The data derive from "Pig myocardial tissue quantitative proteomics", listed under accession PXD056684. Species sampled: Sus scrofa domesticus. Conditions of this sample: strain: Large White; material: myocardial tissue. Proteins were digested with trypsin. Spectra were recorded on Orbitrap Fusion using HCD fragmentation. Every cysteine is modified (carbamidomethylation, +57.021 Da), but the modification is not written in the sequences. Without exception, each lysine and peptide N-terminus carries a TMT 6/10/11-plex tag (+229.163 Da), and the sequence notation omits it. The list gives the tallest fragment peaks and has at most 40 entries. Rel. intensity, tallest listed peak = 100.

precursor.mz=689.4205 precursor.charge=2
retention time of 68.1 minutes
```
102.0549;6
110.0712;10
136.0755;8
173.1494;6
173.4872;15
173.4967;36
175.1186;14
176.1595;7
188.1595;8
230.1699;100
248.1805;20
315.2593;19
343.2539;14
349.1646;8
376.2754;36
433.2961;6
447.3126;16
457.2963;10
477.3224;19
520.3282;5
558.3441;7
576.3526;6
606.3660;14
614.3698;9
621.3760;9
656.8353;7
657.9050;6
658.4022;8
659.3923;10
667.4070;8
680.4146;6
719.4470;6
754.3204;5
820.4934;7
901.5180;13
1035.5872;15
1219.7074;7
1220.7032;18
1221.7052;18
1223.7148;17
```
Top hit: INTTLETK (confidence 99%)
Calculated mass: 1376.8281 Da; Matched intensity: 51%; Cleavages seen: 7 of 7; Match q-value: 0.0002; Precursor neutral mass: 1376.826 Da
What each peak is: 102.0549: imm(E), 230.1699: intact tag, 315.2593: a1, 343.2539: b1, 376.2754: y1, 457.2963: b2, 477.3224: y2, 558.3441: b3, 606.3660: y3, 659.3923: b4, 680.4146: parent-18^2+, 719.4470: y4, 820.4934: y5, 901.5180: b6, 1035.5872: y7